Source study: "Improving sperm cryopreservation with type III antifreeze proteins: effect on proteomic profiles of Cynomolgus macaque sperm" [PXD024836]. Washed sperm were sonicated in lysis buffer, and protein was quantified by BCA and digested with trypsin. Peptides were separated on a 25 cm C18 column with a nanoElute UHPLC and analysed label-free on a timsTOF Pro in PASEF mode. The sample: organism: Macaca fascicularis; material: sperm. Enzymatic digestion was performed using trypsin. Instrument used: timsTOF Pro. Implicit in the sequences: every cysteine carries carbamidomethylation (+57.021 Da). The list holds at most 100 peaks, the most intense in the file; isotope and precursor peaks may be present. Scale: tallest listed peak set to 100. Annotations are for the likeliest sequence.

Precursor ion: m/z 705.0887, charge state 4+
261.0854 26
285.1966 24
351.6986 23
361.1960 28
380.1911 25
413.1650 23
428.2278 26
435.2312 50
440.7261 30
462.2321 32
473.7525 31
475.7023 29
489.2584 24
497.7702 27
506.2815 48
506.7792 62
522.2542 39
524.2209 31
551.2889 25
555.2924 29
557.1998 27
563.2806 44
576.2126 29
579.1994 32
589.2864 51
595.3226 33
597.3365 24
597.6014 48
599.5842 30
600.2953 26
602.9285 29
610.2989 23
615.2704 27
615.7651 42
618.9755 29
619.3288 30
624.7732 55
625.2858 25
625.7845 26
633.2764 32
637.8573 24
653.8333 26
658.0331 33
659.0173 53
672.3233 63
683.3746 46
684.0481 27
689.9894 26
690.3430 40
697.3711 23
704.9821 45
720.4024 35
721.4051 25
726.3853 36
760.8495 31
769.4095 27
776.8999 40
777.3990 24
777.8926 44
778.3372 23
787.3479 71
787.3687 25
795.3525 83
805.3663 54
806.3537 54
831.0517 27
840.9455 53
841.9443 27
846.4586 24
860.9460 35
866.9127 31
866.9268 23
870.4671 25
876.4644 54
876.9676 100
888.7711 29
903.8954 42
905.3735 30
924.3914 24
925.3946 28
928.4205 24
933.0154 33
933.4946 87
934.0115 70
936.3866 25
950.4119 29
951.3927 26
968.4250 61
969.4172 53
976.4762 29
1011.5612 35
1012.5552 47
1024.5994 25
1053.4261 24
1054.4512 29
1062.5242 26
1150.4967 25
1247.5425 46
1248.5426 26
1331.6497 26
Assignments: {"589.2864": "y5", "690.3430": "y6", "805.3663": "y7", "968.4250": "y8", "633.2764": "y11++", "903.8954": "y16++", "726.3853": "b6", "1011.5612": "b9", "506.2815": "b9++", "619.3288": "b11++", "776.8999": "b14++", "860.9460": "b16++", "672.3233": "y6-H2O", "787.3479": "y7-H2O", "950.4119": "y8-H2O", "951.3927": "y8-NH3", "475.7023": "y8-H2O++", "1150.4967": "y10-H2O", "1247.5425": "y11-H2O", "624.7732": "y11-NH3++", "440.7261": "b8-H2O++", "497.7702": "b9-NH3++", "653.8333": "b12-H2O++", "413.1650": "internal DPAE", "435.2312": "internal PSHL", "777.3990": "b14++ M+1", "1248.5426": "y11-H2O M+1"}
Top hit: YKPSHLATLPESLDPAEYDTSPETR (fairly confident)
Elemental formula: C124H189N31O44
Precursor mass error: -8.8 ppm
Bonds covered: 9 of 24